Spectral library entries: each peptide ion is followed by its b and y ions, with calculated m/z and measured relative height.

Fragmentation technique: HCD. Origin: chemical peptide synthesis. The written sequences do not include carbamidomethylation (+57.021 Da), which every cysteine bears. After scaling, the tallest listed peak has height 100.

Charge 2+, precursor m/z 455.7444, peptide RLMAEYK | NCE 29
147.113 (Intensität 33) (y1)
310.176 (Intensität 44) (y2)
401.233 (Intensität 4) (b3)
472.270 (Intensität 14) (b4)
601.313 (Intensität 100) (b5)
641.296 (Intensität 2) (y5)
754.380 (Intensität 1) (y6)
764.376 (Intensität 25) (b6)

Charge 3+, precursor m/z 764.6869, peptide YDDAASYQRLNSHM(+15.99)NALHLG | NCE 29
189.123 (Intensität 24) (y2)
279.098 (Intensität 59) (b2)
326.182 (Intensität 62) (y3)
394.124 (Intensität 100) (b3)
439.266 (Intensität 7) (y4)
465.162 (Intensität 28) (b4)
536.199 (Intensität 10) (b5)
624.346 (Intensität 10) (y6)
689.854 (Intensität 7) (y12^2)
753.883 (Intensität 10) (y13^2)
761.339 (Intensität 10) (b13^2)
771.382 (Intensität 21) (y7)
834.857 (Intensität 7) (b14^2)
835.415 (Intensität 24) (y14^2)
878.931 (Intensität 83) (y15^2)
914.450 (Intensität 69) (y16^2)
927.397 (Intensität 34) (b16^2)
949.968 (Intensität 31) (y17^2)
983.939 (Intensität 76) (b17^2)
1007.482 (Intensität 55) (y18^2)
1052.469 (Intensität 21) (b18^2)
1064.995 (Intensität 45) (y19^2)
1070.454 (Intensität 10) (b9)

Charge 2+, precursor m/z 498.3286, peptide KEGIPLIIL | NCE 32
132.102 (Intensität 15) (y1)
245.186 (Intensität 33) (y2)
258.145 (Intensität 5) (b2)
263.155 (Intensität 3) (b5^2)
428.250 (Intensität 18) (b4)
525.303 (Intensität 5) (b5)
568.407 (Intensität 2) (y5)
638.387 (Intensität 75) (b6)
751.471 (Intensität 100) (b7)
864.555 (Intensität 12) (b8)

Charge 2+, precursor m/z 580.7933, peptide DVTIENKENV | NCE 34
118.086 (Intensität 18) (y1)
215.103 (Intensität 100) (b2)
232.129 (Intensität 12) (y2)
316.150 (Intensität 61) (b3)
423.222 (Intensität 3) (y7^2)
429.234 (Intensität 3) (b4)
489.267 (Intensität 27) (y4)
558.277 (Intensität 3) (b5)
603.310 (Intensität 33) (y5)
732.352 (Intensität 73) (y6)
845.436 (Intensität 21) (y7)
929.457 (Intensität 15) (b8)
946.484 (Intensität 24) (y8)

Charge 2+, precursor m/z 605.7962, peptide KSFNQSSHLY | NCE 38
182.081 (Intensität 22) (y1)
216.134 (Intensität 13) (b2)
295.165 (Intensität 29) (y2)
363.203 (Intensität 7) (b3)
432.224 (Intensität 52) (y3)
458.717 (Intensität 41) (b8^2)
515.259 (Intensität 4) (b9^2)
519.256 (Intensität 14) (y4)
605.304 (Intensität 10) (b5)
606.288 (Intensität 26) (y5)
692.336 (Intensität 16) (b6)
734.347 (Intensität 13) (y6)
779.368 (Intensität 100) (b7)
848.390 (Intensität 16) (y7)
916.427 (Intensität 64) (b8)
995.458 (Intensität 14) (y8)
1082.490 (Intensität 25) (y9)

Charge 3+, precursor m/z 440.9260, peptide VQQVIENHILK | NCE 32
147.113 (Intensität 81) (y1)
228.134 (Intensität 93) (b2)
255.674 (Intensität 4) (y4^2)
260.197 (Intensität 53) (y2)
312.695 (Intensität 7) (y5^2)
356.193 (Intensität 24) (b3)
373.281 (Intensität 23) (y3)
377.216 (Intensität 14) (y6^2)
433.758 (Intensität 48) (y7^2)
455.261 (Intensität 7) (b4)
483.293 (Intensität 16) (y8^2)
510.340 (Intensität 23) (y4)
624.383 (Intensität 49) (y5)
753.425 (Intensität 100) (y6)
866.509 (Intensität 86) (y7)
965.578 (Intensität 21) (y8)